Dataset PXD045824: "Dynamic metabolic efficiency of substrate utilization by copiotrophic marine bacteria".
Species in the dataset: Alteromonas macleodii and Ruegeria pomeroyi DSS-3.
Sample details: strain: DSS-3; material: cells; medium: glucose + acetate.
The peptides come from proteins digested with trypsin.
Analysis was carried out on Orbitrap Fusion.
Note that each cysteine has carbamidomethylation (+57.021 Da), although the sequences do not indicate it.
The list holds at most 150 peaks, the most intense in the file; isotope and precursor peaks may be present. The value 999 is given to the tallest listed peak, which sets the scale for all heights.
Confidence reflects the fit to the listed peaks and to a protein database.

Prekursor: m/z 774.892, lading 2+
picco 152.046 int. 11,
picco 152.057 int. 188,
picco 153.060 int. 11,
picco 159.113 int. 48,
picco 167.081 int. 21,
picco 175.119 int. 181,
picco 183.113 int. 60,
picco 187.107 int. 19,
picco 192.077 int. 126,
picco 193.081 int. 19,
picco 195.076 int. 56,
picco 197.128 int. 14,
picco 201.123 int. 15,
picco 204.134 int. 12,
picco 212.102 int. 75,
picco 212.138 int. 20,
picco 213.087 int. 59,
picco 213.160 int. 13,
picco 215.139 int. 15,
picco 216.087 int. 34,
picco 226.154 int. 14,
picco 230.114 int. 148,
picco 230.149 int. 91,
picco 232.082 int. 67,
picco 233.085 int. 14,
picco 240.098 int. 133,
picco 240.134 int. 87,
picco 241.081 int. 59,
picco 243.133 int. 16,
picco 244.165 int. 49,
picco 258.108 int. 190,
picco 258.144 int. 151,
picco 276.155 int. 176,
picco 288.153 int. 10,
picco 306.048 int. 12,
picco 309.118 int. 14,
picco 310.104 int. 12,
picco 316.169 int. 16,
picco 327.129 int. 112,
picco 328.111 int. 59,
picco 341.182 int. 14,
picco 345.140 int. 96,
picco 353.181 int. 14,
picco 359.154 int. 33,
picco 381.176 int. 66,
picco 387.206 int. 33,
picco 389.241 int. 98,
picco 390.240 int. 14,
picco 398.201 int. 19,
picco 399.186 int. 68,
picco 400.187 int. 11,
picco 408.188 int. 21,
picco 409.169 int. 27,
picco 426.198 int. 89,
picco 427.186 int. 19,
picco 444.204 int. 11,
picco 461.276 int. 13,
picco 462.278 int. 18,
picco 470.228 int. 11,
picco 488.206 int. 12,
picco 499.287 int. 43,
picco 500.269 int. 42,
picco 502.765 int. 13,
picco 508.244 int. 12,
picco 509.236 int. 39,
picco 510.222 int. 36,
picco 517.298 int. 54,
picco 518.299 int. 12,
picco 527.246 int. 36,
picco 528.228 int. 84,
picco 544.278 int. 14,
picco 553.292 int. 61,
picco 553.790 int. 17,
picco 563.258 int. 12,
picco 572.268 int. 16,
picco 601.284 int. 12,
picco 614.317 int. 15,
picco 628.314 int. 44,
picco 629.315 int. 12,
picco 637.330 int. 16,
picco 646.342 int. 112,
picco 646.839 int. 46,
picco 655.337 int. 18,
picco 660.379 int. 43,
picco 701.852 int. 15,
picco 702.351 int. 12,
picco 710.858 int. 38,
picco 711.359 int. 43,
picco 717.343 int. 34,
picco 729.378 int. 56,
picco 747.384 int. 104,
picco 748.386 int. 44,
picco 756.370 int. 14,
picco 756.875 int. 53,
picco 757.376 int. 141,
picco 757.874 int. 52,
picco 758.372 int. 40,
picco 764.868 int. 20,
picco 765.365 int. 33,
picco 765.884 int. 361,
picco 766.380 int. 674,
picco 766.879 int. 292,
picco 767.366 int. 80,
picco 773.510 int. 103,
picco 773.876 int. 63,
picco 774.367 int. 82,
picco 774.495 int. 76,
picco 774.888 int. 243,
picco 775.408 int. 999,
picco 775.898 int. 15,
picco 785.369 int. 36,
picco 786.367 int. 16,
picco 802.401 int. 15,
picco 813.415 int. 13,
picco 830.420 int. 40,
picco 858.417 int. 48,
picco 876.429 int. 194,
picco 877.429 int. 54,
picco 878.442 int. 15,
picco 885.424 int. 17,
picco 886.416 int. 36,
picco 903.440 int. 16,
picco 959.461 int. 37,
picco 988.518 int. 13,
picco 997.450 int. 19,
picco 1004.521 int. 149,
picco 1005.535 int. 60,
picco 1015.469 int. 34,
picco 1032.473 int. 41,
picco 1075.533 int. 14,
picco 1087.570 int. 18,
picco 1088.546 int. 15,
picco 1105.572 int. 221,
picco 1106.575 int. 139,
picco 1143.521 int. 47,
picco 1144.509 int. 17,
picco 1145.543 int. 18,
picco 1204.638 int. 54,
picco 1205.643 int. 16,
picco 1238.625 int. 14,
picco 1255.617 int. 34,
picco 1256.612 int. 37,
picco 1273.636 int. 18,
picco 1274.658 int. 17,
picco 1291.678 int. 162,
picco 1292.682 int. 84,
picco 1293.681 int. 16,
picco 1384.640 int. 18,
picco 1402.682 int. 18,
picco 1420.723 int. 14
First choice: QESVTKETEQLEK
Probability correct: 99%
Other possibilities: none in contention
Modifications: none; Chemical formula: C64H109N17O27; Explained intensity: 60%; Source protein: Membrane fusion protein (MFP) family protein (SPO3729, Q5LM35); Neutral mass: 1547.769 Da
Fragment annotation: 766.380 [p-NH3(2+)] | 765.884 [p-H2O(2+)] | 766.879 [p-NH3(2+) isotope] | 774.888 [p(2+)] | 1105.572 [y9] | 876.429 [y7] | 258.108 [b2] | 276.155 [y2] | 1291.678 [y11] | 258.144 [y2-H2O] | 1004.521 [y8] | 230.114 [a2] | 1106.575 [y9 isotope] | 240.098 [b2-H2O] | 327.129 [b3-H2O] | 646.342 [y5] | 747.384 [y6] | 389.241 [y3] | 345.140 [b3] | 230.149 [internal TK] | 426.198 [b4-H2O] | 1292.682 [y11 isotope] | 528.228 [b5-NH3] | 553.292 [y9(2+)] | 183.113 [internal VT-H2O] | 241.081 [b2-NH3] | 328.111 [b3-NH3] | 729.378 [y6-H2O] | 517.298 [y4] | 1204.638 [y10] | 877.429 [y7 isotope] | 159.113 [internal SV-CO] | 858.417 [y7-H2O] | 1143.521 [b10-NH3] | 628.314 [b11-H2O(2+)] | 748.386 [y6 isotope] | 711.359 [y12(2+) isotope] | 499.287 [y4-H2O] | 500.269 [y4-NH3] | 1032.473 [b9] | 710.858 [y12(2+)] | 1256.612 [b11-NH3] | 785.369 [b7-NH3] | 886.416 [b8-NH3] | 527.246 [b5-H2O] | 1255.617 [b11-H2O] | 1015.469 [b9-NH3] | 359.154 [internal TEQ] | 212.138 [internal TK-H2O] | 427.186 [b4-NH3] | 187.107 [internal SV] | 1384.640 [b12-H2O] | 655.337 [b6-H2O] | 1402.682 [b12] | 1087.570 [y9-H2O] | 1273.636 [b11] | 885.424 [b8-H2O] | 1274.658 [y11-NH3] | 553.790 [y9(2+) isotope] | 1205.643 [y10 isotope] | 637.330 [y11-H2O(2+)] | 786.367 [b7-NH3 isotope] | 1293.681 [y11 2nd isotope] | 243.133 [internal LE] | 903.440 [b8] | 572.268 [b10-NH3(2+)] | 1088.546 [y9-NH3] | 215.139 [internal LE-CO] | 201.123 [internal VT] | 701.852 [b12(2+)] | 802.401 [b7] | 1420.723 [y12] | 544.278 [y9-H2O(2+)] | 502.765 [y8(2+)] | 702.351 [b12(2+) isotope] | 518.299 [y4 isotope] | 444.204 [b4] | 288.153 [internal SVT]